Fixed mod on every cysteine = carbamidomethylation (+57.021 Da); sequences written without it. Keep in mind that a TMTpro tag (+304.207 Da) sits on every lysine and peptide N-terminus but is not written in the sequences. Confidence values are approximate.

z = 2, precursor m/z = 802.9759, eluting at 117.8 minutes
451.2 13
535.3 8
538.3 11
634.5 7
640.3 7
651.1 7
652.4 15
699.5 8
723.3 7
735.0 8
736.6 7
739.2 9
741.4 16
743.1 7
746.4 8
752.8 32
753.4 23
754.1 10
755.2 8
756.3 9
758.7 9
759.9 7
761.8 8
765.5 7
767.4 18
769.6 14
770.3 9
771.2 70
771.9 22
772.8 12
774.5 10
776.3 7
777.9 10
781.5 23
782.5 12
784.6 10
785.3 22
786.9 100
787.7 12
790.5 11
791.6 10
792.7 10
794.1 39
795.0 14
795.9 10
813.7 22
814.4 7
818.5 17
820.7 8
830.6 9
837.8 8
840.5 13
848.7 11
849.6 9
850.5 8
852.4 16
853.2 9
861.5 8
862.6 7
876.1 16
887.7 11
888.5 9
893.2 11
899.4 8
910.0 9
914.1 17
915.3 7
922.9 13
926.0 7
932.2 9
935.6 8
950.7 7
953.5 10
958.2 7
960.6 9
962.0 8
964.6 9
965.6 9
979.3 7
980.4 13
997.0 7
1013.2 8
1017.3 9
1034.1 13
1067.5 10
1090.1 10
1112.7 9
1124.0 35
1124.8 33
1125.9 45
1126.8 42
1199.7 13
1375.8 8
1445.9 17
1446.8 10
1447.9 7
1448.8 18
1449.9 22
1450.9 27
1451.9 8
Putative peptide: TSFLSINSK (highly likely, 90%)
Share of listed intensity explained: 15%
Backbone bonds with an ion: 8 of 8
Protein match: Erbin (ERBIN, Q96RT1)
Protein positions: 793-801
Measured neutral mass: 1603.937 Da
Peaks accounted for:
- 794.1: prec-H2O^2
- 753.4: b(4)
- 852.4: y(5)
- 652.4: y(3)
- 451.2: y(1)
- 1199.7: y(8)
- 840.5: b(5)
- 538.3: y(2)
- 1067.5: b(7)
- 953.5: b(6)
- 853.2: y(5) M+1
- 1112.7: y(7)
- 935.6: b(6)-H2O
- 640.3: b(3)
- 765.5: y(4)
- 634.5: y(3)-H2O

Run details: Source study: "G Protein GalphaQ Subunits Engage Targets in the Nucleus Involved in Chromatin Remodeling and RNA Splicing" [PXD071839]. Sample source (organism): Homo sapiens. The sample: strain: HEK293A; material: cells; extract: streptavidin pulldown of biotinylated proteins; multiplexed conditions: Galphaq(Q209L)-TurboID, Galphaq(wild type)-TurboID, TurboID-CaaX control. The digest was prepared with trypsin. Fragmentation: CID; instrument: Orbitrap Fusion. The fragment scans are low resolution (about ±0.5 m/z).